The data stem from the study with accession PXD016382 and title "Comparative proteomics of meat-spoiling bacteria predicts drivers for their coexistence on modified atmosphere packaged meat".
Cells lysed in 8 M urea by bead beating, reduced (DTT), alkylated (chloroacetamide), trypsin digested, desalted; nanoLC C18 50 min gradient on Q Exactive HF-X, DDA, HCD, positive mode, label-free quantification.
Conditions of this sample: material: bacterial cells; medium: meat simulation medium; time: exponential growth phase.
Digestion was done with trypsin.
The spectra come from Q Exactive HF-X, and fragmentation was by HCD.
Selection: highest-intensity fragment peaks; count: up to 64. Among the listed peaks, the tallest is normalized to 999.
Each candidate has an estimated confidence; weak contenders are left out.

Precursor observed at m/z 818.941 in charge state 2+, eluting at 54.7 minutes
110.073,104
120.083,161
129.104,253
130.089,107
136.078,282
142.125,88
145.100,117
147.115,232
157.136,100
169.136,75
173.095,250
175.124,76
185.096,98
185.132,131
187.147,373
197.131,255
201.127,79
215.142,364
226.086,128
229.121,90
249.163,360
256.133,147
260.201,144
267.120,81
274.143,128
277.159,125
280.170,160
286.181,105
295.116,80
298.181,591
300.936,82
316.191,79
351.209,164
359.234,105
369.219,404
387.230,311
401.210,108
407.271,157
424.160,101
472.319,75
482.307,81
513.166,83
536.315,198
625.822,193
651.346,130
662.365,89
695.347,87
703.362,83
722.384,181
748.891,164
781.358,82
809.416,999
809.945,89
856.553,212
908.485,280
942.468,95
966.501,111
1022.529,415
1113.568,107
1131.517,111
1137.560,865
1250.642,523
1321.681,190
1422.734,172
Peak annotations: immonium F (120.08), y1-H2O (129.10), y1-NH3 (130.09), internal TA-CO (145.10), y1 (147.12), internal AL-CO (157.14), internal TA (173.10), internal AL (185.13), a2 (187.15), b2-H2O (197.13), internal LD-CO (201.13), b2 (215.14), internal LD (229.12), internal TTA-H2O (256.13), y2 (260.20), internal TTA (274.14), internal TAL (286.18), b3-H2O (298.18), b3 (316.19), a4 (359.23), b4-H2O (369.22), b4 (387.23), internal TALD (401.21), y3 (407.27), b5-H2O (482.31), y4 (536.32), y11++ (625.82), y5 (651.35), y13-NH3++ (703.36), y6 (722.38), y7 (809.42), y8 (908.49), y9 (1022.53), y10 (1137.56), y11 (1250.64), y12 (1321.68), y13 (1422.73)
Plausible peptides:
#1 LTTALDNVSADEFLK (almost certain)
Modified residues: none; Molecular formula: C72H117N17O26; Calculated monoisotopic mass: 1635.8356 Da; Protein match: 3'-5' exoribonuclease YhaM (yhaM, A0A1D2JT56); Organism: Brochothrix thermosphacta; Measured neutral mass: 1635.867 Da; Stretches of unproven order: L1-T2